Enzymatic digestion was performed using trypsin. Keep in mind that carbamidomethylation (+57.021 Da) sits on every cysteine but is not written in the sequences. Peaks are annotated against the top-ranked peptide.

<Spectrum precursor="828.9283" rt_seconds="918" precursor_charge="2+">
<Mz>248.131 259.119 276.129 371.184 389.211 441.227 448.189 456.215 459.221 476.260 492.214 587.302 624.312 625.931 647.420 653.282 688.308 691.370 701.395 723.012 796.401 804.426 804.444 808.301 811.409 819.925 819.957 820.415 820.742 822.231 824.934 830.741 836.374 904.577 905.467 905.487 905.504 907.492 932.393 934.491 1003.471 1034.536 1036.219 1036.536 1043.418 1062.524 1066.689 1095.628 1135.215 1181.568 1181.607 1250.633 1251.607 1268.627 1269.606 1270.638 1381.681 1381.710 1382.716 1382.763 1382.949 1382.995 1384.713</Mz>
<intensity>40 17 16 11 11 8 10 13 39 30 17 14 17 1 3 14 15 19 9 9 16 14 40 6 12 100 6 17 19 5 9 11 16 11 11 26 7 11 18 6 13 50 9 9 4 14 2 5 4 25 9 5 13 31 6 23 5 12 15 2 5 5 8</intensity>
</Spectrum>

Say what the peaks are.
y4 = 476.260; y7 +NLT = 804.444; y8 +T = 905.487; y9 +E = 1034.536; y10 +F = 1181.607; y11 +S = 1268.627; y12 +L = 1381.710; y12++ = 691.370; b2 +QF = 276.129; b3 +L = 389.211; b10 = 1181.568; y11-H2O = 1250.633; y11-NH3 = 1251.607; b4-NH3 = 459.221; b7-NH3 = 836.374; b9-H2O = 1062.524; parent-H2O++ = 819.925; parent-NH3++ = 820.415; y12 M+1 = 1382.716

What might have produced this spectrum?
1) QFLSFETNLTESIK | confident, 99%